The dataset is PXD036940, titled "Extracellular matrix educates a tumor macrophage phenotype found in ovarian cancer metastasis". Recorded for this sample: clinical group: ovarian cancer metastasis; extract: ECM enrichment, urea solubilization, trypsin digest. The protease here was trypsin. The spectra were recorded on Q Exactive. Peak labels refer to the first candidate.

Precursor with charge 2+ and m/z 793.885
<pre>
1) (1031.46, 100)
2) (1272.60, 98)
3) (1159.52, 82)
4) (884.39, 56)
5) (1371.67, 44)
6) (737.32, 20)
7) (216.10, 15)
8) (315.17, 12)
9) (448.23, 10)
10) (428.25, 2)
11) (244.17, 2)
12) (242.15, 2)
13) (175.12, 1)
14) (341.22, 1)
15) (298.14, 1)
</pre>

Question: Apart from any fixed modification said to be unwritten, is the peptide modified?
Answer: The answer is yes: carbamidomethylation on C12.

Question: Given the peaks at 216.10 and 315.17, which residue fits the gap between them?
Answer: The spacing comes out at 99.07. That corresponds to valine (V), residue mass 99.07.

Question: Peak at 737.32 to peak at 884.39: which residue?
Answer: The difference is 147.07, which corresponds to phenylalanine (F), residue mass 147.07.

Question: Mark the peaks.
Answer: 175.12 is y1; 448.23 is y3; 737.32 is y6; 884.39 is y7; 1031.46 is y8; 1159.52 is y9; 1272.60 is y10; 1371.67 is y11; 216.10 is b2; 315.17 is b3; 428.25 is b4; 298.14 is b3-NH3; 242.15 is LQ internal; 341.22 is QVL internal

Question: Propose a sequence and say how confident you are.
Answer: SQVLQFFSSDIC(cam)R
Reliability: high
Next best: -

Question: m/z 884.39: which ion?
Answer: It is y7 at m/z 884.39: the last 7 residues (FSSDICR), charge 1+.

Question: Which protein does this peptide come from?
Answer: Platelet glycoprotein 4 (CD36, P16671), residues 261 to 273.

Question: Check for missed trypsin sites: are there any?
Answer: Zero missed sites.

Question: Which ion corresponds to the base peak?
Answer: m/z 1031.46 is y8: the last 8 residues (FFSSDICR), charge 1+.